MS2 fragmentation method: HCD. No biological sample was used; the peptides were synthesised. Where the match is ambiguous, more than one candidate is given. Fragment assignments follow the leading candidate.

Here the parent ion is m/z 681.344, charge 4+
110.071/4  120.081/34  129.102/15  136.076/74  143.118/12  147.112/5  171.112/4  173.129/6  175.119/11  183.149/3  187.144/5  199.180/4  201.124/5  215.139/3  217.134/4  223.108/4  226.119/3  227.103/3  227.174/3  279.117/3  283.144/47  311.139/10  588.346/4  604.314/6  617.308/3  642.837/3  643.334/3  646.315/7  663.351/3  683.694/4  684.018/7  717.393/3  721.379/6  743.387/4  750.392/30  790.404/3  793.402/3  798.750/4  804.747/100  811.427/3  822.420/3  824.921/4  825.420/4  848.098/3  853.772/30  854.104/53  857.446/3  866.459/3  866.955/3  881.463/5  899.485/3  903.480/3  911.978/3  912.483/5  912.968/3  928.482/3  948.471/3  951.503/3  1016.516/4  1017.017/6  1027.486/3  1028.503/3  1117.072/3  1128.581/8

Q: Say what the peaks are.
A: 175.119: y1 +R, 588.346: y5, 717.393: y6 +E, 903.480: y7 +W, 1128.581: y9 +PQ, 642.837: y10²⁺ +R, 743.387: y12²⁺ +NS, 824.921: y13²⁺ +Y, 881.463: y14²⁺ +I, 683.694: y16³⁺ +MR, 721.379: y17³⁺ +I, 750.392: y18³⁺ +S, 804.747: y19³⁺ +Y, 853.772: y20³⁺ +F, 311.139: b2 +YF, 1016.516: y16-NH3²⁺, 283.144: a2, 173.129: internal-SI-CO, 201.124: internal-SI, 226.119: internal-PQ, 120.081: Imm-F, 136.076: Imm-Y, 643.334: y10²⁺ M+1, 825.420: y13²⁺ M+1, 854.104: y20³⁺ M+1, 1017.017: y16-NH3²⁺ M+1

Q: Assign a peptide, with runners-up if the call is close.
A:
* YFYSIMRIYNSRPQWEALQTR (0.99)

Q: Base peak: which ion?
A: The annotation at m/z 804.747 is y19³⁺, which stands for the last 19 residues (YSIMRIYNSRPQWEALQTR), charge 3+.

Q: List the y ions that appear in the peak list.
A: y1, y5, y6, y7, y9, y10, y12, y13, y14, y16, y17, y18, y19 and y20.

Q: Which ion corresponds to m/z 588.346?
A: m/z 588.346 = y5; the last 5 residues (ALQTR), charge 1+.